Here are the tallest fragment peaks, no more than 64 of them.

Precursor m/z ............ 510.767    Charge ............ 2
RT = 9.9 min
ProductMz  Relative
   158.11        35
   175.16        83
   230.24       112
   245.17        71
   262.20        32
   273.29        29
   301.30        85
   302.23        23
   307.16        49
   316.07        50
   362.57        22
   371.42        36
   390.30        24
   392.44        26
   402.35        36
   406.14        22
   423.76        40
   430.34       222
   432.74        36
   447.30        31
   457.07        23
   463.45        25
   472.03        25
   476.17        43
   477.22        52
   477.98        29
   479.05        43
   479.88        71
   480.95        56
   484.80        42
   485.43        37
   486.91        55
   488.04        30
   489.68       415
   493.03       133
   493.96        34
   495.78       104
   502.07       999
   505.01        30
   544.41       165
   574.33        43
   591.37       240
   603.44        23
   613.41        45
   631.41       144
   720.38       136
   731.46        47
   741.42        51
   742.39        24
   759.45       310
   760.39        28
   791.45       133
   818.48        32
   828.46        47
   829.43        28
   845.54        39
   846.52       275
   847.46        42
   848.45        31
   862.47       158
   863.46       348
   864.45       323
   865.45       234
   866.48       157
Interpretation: (+229.16)-AENSQSR
Confidence in the match: high, 99%
PTMs: a TMT 6/10/11-plex tag on the N-terminus
Formula: C37[13C]4H70N13[15N]O16
Monoisotopic mass: 1019.5199 Da
Cleavages seen: 6 of 6
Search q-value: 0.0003
Source protein: Asparaginyl-tRNA synthetase (NARS2, Q96I59)
Position in protein: 244-250
Taxon: Homo sapiens
Neutral mass: 1019.519 Da
Order taken from the database: none
Assignments:
  175.16 y1
  230.24 y4-H2O 2+
  245.17 y2-NH3
  262.20 y2
  273.29 a1
  301.30 b1
  390.30 y3
  402.35 a2
  430.34 b2
  477.22 y4
  502.07 precursor-H2O 2+
  544.41 b3
  574.33 y5-NH3
  591.37 y5
  603.44 a4
  613.41 b4-H2O
  631.41 b4
  720.38 y6
  731.46 a5
  741.42 b5-H2O
  759.45 b5
  760.39 b5 M+1
  818.48 a6
  828.46 b6-H2O
  846.52 b6
  847.46 b6 M+1

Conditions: The sample analysed here came from Homo sapiens. Protein cleavage by trypsin. Setup: Orbitrap Fusion Lumos, CID. Fragment tolerance: 0.5 m/z.